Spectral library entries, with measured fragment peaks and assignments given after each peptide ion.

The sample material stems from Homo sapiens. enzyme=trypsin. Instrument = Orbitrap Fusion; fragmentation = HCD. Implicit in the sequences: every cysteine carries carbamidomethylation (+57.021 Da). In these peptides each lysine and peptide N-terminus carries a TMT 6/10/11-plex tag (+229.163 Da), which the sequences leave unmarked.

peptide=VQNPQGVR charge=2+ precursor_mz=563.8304
108.059	24	?
110.071	75	?
115.086	59	?
140.961	26	?
157.097	39	?
158.092	91	y1-NH3+
173.149	34	?
173.459	285	?
175.119	477	y1+
188.159	33	?
195.087	26	?
213.159	26	?
226.118	61	?
230.170	545	cleaved tag
233.587	26	?
248.181	97	?
257.160	47	y2-NH3+
279.892	24	?
283.138	47	PQG internal
301.243	205	a1+
314.183	117	y3-NH3+
329.238	318	b1+
331.208	59	y3+
334.699	88	?
343.212	94	?
376.275	39	?
390.216	52	?
392.229	29	?
398.728	47	?
405.066	26	?
405.097	26	?
405.124	24	?
410.213	37	?
417.300	29	?
418.725	35	?
427.240	135	?
429.556	25	?
457.297	247	b2+
469.297	25	?
474.323	56	?
488.587	25	?
506.968	36	?
515.298	26	?
522.267	42	?
527.807	33	?
532.827	36	?
539.294	105	y5-NH3+
541.828	28	?
542.818	66	?
543.346	63	a3+
549.666	221	?
550.001	162	?
553.449	26	?
554.354	25	?
554.824	123	parent-H2O++
555.319	209	parent-NH3++
556.320	315	y5+
558.659	124	?
558.996	32	?
561.355	88	?
570.336	39	?
571.340	706	b3+
580.305	28	?
619.836	29	?
629.304	25	?
653.338	56	y6-NH3+
662.404	66	?
663.406	84	?
668.392	28	b4+
670.363	130	y6+
682.889	30	?
745.430	42	?
746.937	40	?
753.923	28	?
757.928	25	?
758.919	43	?
766.431	32	?
767.934	52	?
768.446	62	?
779.423	36	b5-NH3+
780.411	62	?
781.400	68	y7-NH3+
796.451	229	b5+
798.422	438	y7+
800.458	57	?
836.446	60	b6-NH3+
852.471	32	?
853.473	342	b6+
897.493	284	?
924.543	122	a7+
935.748	24	?
951.507	35	?
952.538	189	b7+
954.510	81	?
968.527	453	?
969.527	841	?
971.536	927	?
972.536	999	?
999.543	25	?
1000.533	25	?
Certainty: 99%

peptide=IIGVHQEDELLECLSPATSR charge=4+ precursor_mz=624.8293
102.055	142	imm(E)
110.071	176	imm(H)
115.050	87	?
120.081	110	?
133.043	330	imm(C(cam))
134.045	41	imm(C(cam)) isotope
136.076	67	?
159.076	46	?
173.461	198	?
175.119	62	y1+
187.071	193	?
218.059	90	?
230.170	146	cleaved tag
244.093	176	?
245.077	298	?
246.127	44	?
248.181	79	?
263.087	61	?
266.148	126	y5++
272.686	84	?
274.122	52	?
275.081	164	?
301.207	56	?
302.097	58	?
343.254	44	b1+
356.251	99	?
359.120	66	?
363.197	45	y3+
365.239	42	?
376.276	252	?
377.130	87	?
390.762	125	?
404.123	141	?
414.291	140	?
419.273	76	?
434.235	86	y4+
439.277	78	b6++
446.759	48	?
447.312	78	?
458.281	83	?
469.770	84	?
478.284	207	?
503.798	64	b7++
505.318	115	?
519.153	47	?
527.375	309	?
531.288	653	y5+
533.818	138	?
537.161	119	?
544.366	376	?
546.809	99	?
555.320	141	?
561.312	175	b8++
571.367	64	?
592.838	60	?
593.341	63	?
595.845	51	?
598.413	999	?
602.372	105	?
610.684	557	?
611.834	105	?
612.427	94	b4+
618.321	486	y6+
619.345	360	?
633.376	260	?
639.364	94	?
668.377	145	?
670.434	160	?
681.908	41	?
682.375	723	b10++
683.497	48	?
686.897	41	?
695.903	184	?
711.497	949	?
731.405	152	y7+
738.917	241	b11++
749.430	88	?
764.418	468	?
777.435	88	?
780.516	50	?
801.475	344	?
803.438	220	b12++
837.951	115	?
841.956	146	?
843.532	128	?
871.529	347	?
875.969	41	?
876.467	122	?
883.450	50	b13++
891.432	122	y8+
892.528	54	?
907.975	51	?
918.495	58	?
921.969	115	?
928.549	165	?
935.517	46	?
938.535	75	?
955.557	51	?
985.569	218	?
1020.478	49	y9+
Certainty: 99%

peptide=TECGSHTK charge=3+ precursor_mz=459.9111
110.067	20	?
110.071	636	imm(H)
116.016	24	?
133.043	50	imm(C(cam))
158.136	25	?
173.150	21	?
173.453	52	?
173.462	110	?
175.119	107	?
176.159	37	?
179.092	27	?
225.043	20	?
225.098	45	SH internal
230.170	234	cleaved tag
239.095	24	?
239.113	33	HT internal
248.180	28	?
265.144	43	?
293.655	54	?
298.689	234	y3-H2O++
304.161	130	?
307.695	186	y3++
331.217	68	b1+
342.205	44	y4-H2O++
351.210	33	y4++
376.275	376	y1+
379.721	25	y5++
401.928	20	?
407.598	98	?
423.572	21	?
428.201	51	?
432.265	42	a2+
433.299	42	?
437.207	173	?
439.287	22	?
439.621	80	?
442.200	47	b6-H2O++
443.905	27	?
445.236	36	?
447.904	121	?
450.731	47	y6-H2O++
451.202	75	b6++
453.573	34	?
453.628	22	?
453.908	530	parent-H2O+++
453.957	139	?
476.321	31	?
477.289	53	?
477.323	999	y2+
477.364	21	?
478.727	46	?
487.307	61	?
487.730	21	?
501.728	69	b7++
510.734	47	?
515.254	25	y7-H2O++
523.370	45	?
524.258	34	y7++
529.282	62	?
533.338	25	?
537.367	127	?
565.778	20	?
574.361	20	?
574.784	30	?
580.867	31	?
586.781	24	?
587.891	47	?
592.296	68	a3+
593.292	29	?
596.372	55	y3-H2O+
601.370	39	?
601.793	50	?
601.890	89	?
602.296	69	?
602.368	52	?
602.873	57	?
609.882	103	?
610.300	23	?
610.382	241	?
610.802	68	?
610.883	332	?
611.302	104	?
614.382	146	y3+
620.291	96	b3+
625.379	23	?
649.317	39	a4+
676.316	23	?
677.312	310	b4+
683.401	23	y4-H2O+
701.414	41	y4+
734.331	22	?
735.342	27	?
736.350	330	a5+
746.335	179	b5-H2O+
758.435	29	y5+
763.343	25	?
764.345	567	b5+
1062.635	40	?
1064.632	28	?
1066.642	36	?
Certainty: 99%